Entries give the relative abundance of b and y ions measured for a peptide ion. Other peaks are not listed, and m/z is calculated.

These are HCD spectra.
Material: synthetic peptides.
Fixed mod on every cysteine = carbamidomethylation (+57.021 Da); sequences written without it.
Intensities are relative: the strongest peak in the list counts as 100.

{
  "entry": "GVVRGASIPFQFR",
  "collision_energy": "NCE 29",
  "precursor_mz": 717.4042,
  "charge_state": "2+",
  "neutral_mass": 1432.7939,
  "mz": [157.097, 175.119, 256.166, 322.187, 412.267, 419.251, 450.246, 469.288, 492.785, 540.325, 556.814, 589.825, 597.314, 627.357, 694.367, 740.441, 807.451, 894.483, 965.520, 984.562, 1022.542, 1112.621, 1259.690],
  "I": [13, 91, 11, 12, 46, 10, 8, 4, 4, 4, 6, 13, 2, 8, 93, 100, 12, 17, 11, 17, 60, 21, 18],
  "label": ["b2", "y1", "b3", "y2", "b4", "b9 2+", "y3", "b5", "b10 2+", "b6", "b11 2+", "y10 2+", "y4", "b7", "y5", "b8", "y6", "y7", "y8", "b10", "y9", "b11", "b12"]
}

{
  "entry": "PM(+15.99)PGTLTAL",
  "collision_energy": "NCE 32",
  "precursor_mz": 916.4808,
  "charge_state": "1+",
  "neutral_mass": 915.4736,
  "mz": [203.139, 245.095, 304.187, 399.170, 417.271, 500.217, 613.301, 672.393, 714.349, 785.386, 819.428],
  "I": [2, 58, 2, 10, 2, 10, 10, 100, 5, 5, 2],
  "label": ["y2", "b2", "y3", "b4", "y4", "b5", "b6", "y7", "b7", "b8", "y8"]
}

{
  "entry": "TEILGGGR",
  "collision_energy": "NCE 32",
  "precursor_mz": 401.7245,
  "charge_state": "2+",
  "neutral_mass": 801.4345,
  "mz": [175.119, 230.137, 231.098, 232.140, 289.162, 344.182, 346.183, 459.267, 572.352, 701.394],
  "I": [9, 2, 100, 1, 6, 10, 78, 100, 90, 7],
  "label": ["y1", "y5 2+", "b2", "y2", "y3", "b3", "y4", "y5", "y6", "y7"]
}

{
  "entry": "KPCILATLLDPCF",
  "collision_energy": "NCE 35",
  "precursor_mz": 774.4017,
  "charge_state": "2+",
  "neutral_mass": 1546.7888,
  "mz": [166.086, 226.155, 326.117, 342.199, 386.186, 392.723, 423.170, 499.270, 538.197, 612.354, 683.391, 691.862, 784.439, 897.523, 1010.607, 1125.634],
  "I": [12, 3, 41, 3, 3, 1, 100, 6, 10, 10, 13, 2, 14, 18, 14, 44],
  "label": ["y1", "b2", "y2", "b6 2+", "b3", "b7 2+", "y3", "b4", "y4", "b5", "b6", "b12 2+", "b7", "b8", "b9", "b10"]
}

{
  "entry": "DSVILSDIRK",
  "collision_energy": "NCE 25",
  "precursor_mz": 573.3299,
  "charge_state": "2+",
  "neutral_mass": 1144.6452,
  "mz": [147.113, 203.066, 302.135, 303.214, 366.224, 415.219, 416.298, 422.766, 472.300, 515.816, 528.303, 531.325, 615.335, 618.357, 730.362, 731.441, 844.525, 943.594, 999.547],
  "I": [5, 13, 85, 5, 5, 58, 32, 48, 35, 25, 13, 16, 3, 82, 3, 100, 54, 3, 3],
  "label": ["y1", "b2", "b3", "y2", "y6 2+", "b4", "y3", "y7 2+", "y8 2+", "y9 2+", "b5", "y4", "b6", "y5", "b7", "y6", "y7", "y8", "b9"]
}

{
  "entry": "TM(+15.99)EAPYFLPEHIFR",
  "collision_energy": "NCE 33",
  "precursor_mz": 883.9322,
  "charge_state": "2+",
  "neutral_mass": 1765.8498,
  "mz": [175.119, 249.090, 322.187, 378.133, 435.271, 449.170, 572.330, 659.851, 695.369, 701.373, 709.286, 798.426, 856.355, 911.510, 969.439, 1058.578, 1221.641, 1318.694, 1389.731, 1518.774],
  "I": [6, 47, 6, 58, 4, 24, 16, 8, 2, 2, 1, 65, 2, 22, 1, 17, 9, 100, 10, 11],
  "label": ["y1", "b2", "y2", "b3", "y3", "b4", "y4", "y10 2+", "y11 2+", "y5", "b6", "y6", "b7", "y7", "b8", "y8", "y9", "y10", "y11", "y12"]
}

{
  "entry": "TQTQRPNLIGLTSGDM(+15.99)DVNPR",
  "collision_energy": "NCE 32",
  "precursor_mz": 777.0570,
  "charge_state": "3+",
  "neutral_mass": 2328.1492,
  "mz": [175.119, 230.114, 272.172, 331.161, 374.176, 386.215, 413.712, 431.690, 460.201, 470.254, 485.283, 503.717, 526.796, 554.240, 555.307, 600.310, 611.849, 615.321, 662.373, 747.345, 809.399, 826.417, 862.372, 919.394, 939.501, 1006.426, 1050.529, 1052.585, 1107.474, 1109.606, 1220.558, 1222.690, 1277.579, 1323.738],
  "I": [24, 75, 82, 13, 7, 62, 31, 4, 6, 82, 63, 15, 17, 10, 45, 35, 8, 27, 7, 37, 6, 35, 24, 70, 70, 100, 28, 51, 72, 72, 8, 39, 49, 13],
  "label": ["y1", "b2", "y2", "b3", "y6 2+", "y3", "b7 2+", "y7 2+", "y8 2+", "b8 2+", "y4", "y9 2+", "b9 2+", "y10 2+", "b10 2+", "y5", "b11 2+", "b5", "b12 2+", "y6", "y15 2+", "b7", "y7", "y8", "b8", "y9", "y19 2+", "b9", "y10", "b10", "y11", "b11", "y12", "b12"]
}

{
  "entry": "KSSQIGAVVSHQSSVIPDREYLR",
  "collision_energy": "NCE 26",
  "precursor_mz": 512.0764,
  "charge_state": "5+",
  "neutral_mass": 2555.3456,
  "mz": [175.119, 216.116, 272.658, 288.203, 301.169, 336.687, 368.709, 431.225, 474.749, 488.260, 531.291, 533.946, 544.309, 562.957, 569.313, 580.825, 595.980, 601.330, 624.341, 629.002, 652.681, 655.347, 667.857, 671.689, 672.367, 698.863, 709.383, 731.886, 748.397, 771.436, 800.416, 843.932, 893.466],
  "I": [5, 2, 3, 3, 11, 4, 4, 47, 21, 2, 6, 15, 6, 36, 2, 4, 72, 18, 7, 59, 39, 5, 13, 100, 72, 3, 5, 16, 2, 3, 9, 13, 6],
  "label": ["y1", "b4 2+", "b5 2+", "y2", "b6 2+", "b7 2+", "y5 2+", "b4", "y7 2+", "y12 3+", "y8 2+", "y13 3+", "b5", "y14 3+", "b17 3+", "y9 2+", "y15 3+", "b6", "y10 2+", "y16 3+", "y17 3+", "b13 2+", "y11 2+", "y18 3+", "b7", "b14 2+", "y19 3+", "y12 2+", "b15 2+", "b8", "y13 2+", "y14 2+", "y15 2+"]
}

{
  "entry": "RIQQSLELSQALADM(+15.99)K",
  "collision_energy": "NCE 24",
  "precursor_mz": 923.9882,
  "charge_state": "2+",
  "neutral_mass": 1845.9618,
  "mz": [147.113, 294.148, 409.175, 480.212, 526.310, 592.325, 593.296, 627.844, 726.426, 792.392, 850.935, 855.468, 879.424, 968.552, 992.508, 1055.584, 1183.643, 1254.680, 1367.764, 1553.828],
  "I": [8, 100, 23, 30, 8, 6, 9, 25, 8, 9, 8, 25, 23, 25, 9, 11, 15, 19, 36, 94],
  "label": ["y1", "y2", "y3", "y4", "b4", "b10 2+", "y5", "b11 2+", "b6", "y7", "b15 2+", "b7", "y8", "b8", "y9", "b9", "b10", "b11", "b12", "b14"]
}

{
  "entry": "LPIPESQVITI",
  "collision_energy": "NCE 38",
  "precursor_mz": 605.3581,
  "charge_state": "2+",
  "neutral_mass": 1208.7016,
  "mz": [132.102, 211.144, 233.150, 324.228, 550.324, 637.356, 765.414, 864.483, 977.567],
  "I": [56, 45, 100, 15, 14, 8, 65, 49, 6],
  "label": ["y1", "b2", "y2", "b3", "b5", "b6", "b7", "b8", "b9"]
}

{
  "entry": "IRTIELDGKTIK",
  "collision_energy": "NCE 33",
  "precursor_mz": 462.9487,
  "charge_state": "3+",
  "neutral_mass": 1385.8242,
  "mz": [147.113, 186.124, 242.666, 245.173, 260.197, 270.192, 273.684, 307.187, 331.198, 361.245, 371.240, 387.740, 452.261, 484.324, 489.340, 546.361, 564.325, 613.367, 620.867, 637.377, 661.388, 726.451, 774.472, 841.478, 898.499, 903.515, 1026.594],
  "I": [34, 16, 2, 2, 8, 11, 47, 14, 14, 27, 24, 12, 1, 50, 4, 30, 10, 100, 2, 2, 45, 8, 12, 16, 4, 3, 2],
  "label": ["y1", "b3 2+", "b4 2+", "y4 2+", "y2", "b2", "y5 2+", "b5 2+", "y6 2+", "y3", "b3", "y7 2+", "y8 2+", "b4", "y4", "y5", "b10 2+", "b5", "b11 2+", "y11 2+", "y6", "b6", "y7", "b7", "b8", "y8", "b9"]
}

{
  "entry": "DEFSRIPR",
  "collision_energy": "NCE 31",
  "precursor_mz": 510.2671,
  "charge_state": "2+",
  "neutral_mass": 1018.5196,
  "mz": [175.119, 245.077, 272.172, 314.698, 385.256, 388.232, 392.145, 452.754, 635.278, 748.362, 845.415],
  "I": [10, 16, 12, 2, 7, 34, 2, 100, 8, 8, 4],
  "label": ["y1", "b2", "y2", "y5 2+", "y3", "y6 2+", "b3", "y7 2+", "b5", "b6", "b7"]
}

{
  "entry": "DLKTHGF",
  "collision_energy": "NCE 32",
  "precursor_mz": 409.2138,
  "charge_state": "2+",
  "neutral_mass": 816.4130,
  "mz": [166.086, 223.108, 229.118, 295.158, 298.164, 326.674, 351.700, 360.167, 458.261, 461.214, 589.309, 595.320, 702.393],
  "I": [39, 31, 9, 12, 13, 4, 36, 67, 6, 48, 100, 6, 5],
  "label": ["y1", "y2", "b2", "y5 2+", "b5 2+", "b6 2+", "y6 2+", "y3", "b4", "y4", "y5", "b5", "y6"]
}

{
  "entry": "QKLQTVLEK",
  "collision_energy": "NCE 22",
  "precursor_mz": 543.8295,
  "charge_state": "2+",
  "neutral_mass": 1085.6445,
  "mz": [147.113, 257.161, 276.155, 370.245, 389.239, 415.753, 470.777, 479.800, 488.308, 498.303, 589.356, 698.420, 717.414, 811.504, 830.498, 940.546, 958.593],
  "I": [30, 11, 20, 15, 21, 1, 2, 12, 10, 2, 39, 2, 37, 6, 100, 12, 5],
  "label": ["y1", "b2", "y2", "b3", "y3", "y7 2+", "b8 2+", "y8 2+", "y4", "b4", "y5", "b6", "y6", "b7", "y7", "b8", "y8"]
}